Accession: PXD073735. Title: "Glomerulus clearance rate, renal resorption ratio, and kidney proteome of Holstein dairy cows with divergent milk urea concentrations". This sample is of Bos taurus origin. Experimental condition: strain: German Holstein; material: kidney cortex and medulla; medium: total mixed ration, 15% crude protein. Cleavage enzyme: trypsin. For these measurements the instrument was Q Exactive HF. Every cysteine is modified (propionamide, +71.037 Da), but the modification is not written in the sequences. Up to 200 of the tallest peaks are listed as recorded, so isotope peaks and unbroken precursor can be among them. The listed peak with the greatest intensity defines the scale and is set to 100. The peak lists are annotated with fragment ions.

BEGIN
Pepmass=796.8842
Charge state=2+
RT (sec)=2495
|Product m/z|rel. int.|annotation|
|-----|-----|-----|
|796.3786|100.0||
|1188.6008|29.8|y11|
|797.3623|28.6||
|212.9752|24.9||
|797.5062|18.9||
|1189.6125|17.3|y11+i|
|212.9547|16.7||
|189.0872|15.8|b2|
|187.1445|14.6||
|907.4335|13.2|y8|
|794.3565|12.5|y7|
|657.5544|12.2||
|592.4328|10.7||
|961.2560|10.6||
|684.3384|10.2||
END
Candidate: TSDTPLALDSTNTEK (very likely, 90%)
Molecular formula: C65H109N17O29; Precursor error: -2.4 ppm; Share of listed intensity explained: 26%; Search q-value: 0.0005; Protein: E3 ubiquitin-protein ligase HUWE1 (HUWE1, A0AAA9SGA6); Location: 1768-1782; Organism: Bos taurus; Measured neutral mass: 1591.754 Da; Residues the ladder does not order: T1-S2, D3-T4, P5-A7, D9-K15